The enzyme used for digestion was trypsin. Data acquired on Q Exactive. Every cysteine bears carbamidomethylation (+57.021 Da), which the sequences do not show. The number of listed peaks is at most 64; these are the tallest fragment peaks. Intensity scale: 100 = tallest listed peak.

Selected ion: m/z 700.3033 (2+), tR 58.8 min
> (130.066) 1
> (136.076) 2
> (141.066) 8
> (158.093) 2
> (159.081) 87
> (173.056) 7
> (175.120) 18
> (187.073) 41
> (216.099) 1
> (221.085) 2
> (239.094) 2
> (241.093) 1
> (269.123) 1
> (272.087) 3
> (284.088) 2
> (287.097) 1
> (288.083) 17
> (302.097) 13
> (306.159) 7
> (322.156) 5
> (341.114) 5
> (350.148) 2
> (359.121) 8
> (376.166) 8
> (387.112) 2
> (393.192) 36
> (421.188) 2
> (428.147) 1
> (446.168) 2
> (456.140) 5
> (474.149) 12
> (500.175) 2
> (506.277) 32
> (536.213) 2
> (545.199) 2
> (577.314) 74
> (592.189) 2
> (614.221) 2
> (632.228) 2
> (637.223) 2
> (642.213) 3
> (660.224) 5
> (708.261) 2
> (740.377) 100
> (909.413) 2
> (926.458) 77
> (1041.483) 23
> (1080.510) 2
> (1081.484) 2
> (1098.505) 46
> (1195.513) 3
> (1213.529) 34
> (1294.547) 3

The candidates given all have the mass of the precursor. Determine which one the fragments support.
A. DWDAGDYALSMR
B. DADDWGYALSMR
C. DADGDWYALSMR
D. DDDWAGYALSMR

C fits best.

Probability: 99%
Fragment ions: 175.12: y1, 306.16: y2, 393.19: y3, 506.28: y4, 577.31: y5, 740.38: y6, 926.46: y7, 1041.48: y8, 1098.51: y9, 1213.53: y10, 187.07: b2, 302.10: b3, 359.12: b4, 474.15: b5, 660.22: b6, 158.09: y1-NH3, 376.17: y3-NH3, 1081.48: y9-NH3, 1195.51: y10-H2O, 284.09: b3-H2O, 341.11: b4-H2O, 456.14: b5-H2O, 642.21: b6-H2O, 632.23: a6, 173.06: internal DG, 288.08: internal DGD, 322.16: internal WY-CO, 350.15: internal WY, 421.19: internal WYA, 536.21: internal DWYA, 136.08: imm(Y)